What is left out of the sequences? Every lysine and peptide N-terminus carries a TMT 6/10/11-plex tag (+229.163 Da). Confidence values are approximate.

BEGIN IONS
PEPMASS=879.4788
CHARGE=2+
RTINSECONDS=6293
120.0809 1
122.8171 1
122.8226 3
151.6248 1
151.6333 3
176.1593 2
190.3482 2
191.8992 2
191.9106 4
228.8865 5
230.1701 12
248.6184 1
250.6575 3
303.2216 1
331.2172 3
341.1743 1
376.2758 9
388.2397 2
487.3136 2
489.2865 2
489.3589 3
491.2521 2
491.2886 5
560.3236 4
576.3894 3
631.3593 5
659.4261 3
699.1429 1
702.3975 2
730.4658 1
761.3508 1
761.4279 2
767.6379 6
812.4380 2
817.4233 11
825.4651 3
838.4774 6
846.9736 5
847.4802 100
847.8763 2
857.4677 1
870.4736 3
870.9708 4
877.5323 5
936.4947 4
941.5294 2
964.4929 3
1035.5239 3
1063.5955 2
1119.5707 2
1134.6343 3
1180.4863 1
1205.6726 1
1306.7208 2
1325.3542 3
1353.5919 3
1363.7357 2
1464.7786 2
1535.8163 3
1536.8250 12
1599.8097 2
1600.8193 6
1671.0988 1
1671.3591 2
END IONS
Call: TGTAAADFAM(+15.99)SLK (99%)
Mods: oxidation on M10 | Formula: C71[13C]8H130N16[15N]2O24S | Calculated monoisotopic mass: 1756.9435 Da | Mass error: -0.3 ppm | Bond coverage: 12 of 12 | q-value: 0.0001 | Neutral mass: 1756.943 Da
Peak labels:
- 847.4802: precursor-CH4SO++
- 230.1701: whole tag
- 817.4233: b7
- 376.2758: y1
- 631.3593: b5
- 877.5323: y6-CH4SO
- 936.4947: a8
- 560.3236: b4
- 870.9708: precursor-NH3++
- 331.2172: b1
- 964.4929: b8
- 576.3894: y3
- 659.4261: y4-CH4SO
- 870.4736: precursor-H2O++
- 1134.6343: y9-CH4SO
- 489.3589: y2
- 1035.5239: b9
- 1063.5955: y8-CH4SO
- 702.3975: b6
- 388.2397: b2
- 489.2865: b3
- 1363.7357: y12-CH4SO
- 941.5294: y6
- 1306.7208: y11-CH4SO
- 1205.6726: y10-CH4SO
- 120.0809: Imm-F
- 303.2216: a1
- 730.4658: y5-CH4SO

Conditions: Source organism: Lacticaseibacillus rhamnosus. The protease used was trypsin. Peptides were fragmented with HCD.